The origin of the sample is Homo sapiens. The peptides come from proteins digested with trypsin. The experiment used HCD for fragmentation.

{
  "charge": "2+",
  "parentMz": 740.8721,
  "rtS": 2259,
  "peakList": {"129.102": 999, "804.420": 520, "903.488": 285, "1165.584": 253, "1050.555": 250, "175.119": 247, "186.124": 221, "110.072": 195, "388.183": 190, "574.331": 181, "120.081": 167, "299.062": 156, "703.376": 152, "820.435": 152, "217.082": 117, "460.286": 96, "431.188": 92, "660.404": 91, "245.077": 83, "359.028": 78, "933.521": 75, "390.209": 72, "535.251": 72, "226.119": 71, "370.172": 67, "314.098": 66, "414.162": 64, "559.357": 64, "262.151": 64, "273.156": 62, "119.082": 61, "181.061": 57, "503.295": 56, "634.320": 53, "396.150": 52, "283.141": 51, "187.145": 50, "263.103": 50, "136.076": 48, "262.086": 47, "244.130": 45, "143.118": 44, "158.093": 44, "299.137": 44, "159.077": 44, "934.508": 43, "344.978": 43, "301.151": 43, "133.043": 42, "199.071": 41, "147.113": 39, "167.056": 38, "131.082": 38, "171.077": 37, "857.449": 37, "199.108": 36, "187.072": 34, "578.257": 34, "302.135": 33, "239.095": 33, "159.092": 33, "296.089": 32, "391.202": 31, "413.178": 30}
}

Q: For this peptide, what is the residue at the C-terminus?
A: That is arginine (R).

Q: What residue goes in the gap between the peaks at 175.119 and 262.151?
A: The spacing of 87.032 matches serine (S), whose residue mass is 87.032.

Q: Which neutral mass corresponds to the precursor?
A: That works out to 1479.730 Da: (m/z − 1.00728) × 2.

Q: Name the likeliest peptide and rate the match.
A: (carb)-SGKDFVTEALQSR [high]

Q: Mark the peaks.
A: imm(F) at 120.081; y1-NH3+ at 158.093; y1+ at 175.119; y2+ at 262.151; b3-NH3+ at 299.137; int. GKD at 301.151; int. TEA at 302.135; y3+ at 390.209; b4-H2O+ at 413.178; b4-NH3+ at 414.162; b4+ at 431.188; y4+ at 503.295; y5+ at 574.331; b5+ at 578.257; y6+ at 703.376; y7+ at 804.420; y8+ at 903.488; y9+ at 1050.555; y10+ at 1165.584

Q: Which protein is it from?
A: Phosphomevalonate kinase (PMVK, Q15126), residues 20 to 32.

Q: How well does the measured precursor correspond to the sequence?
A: Calc. m/z 740.8732, error -1.4 ppm.

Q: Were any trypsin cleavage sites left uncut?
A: Total missed: 1 (after K3).

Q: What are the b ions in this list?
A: b4 and b5.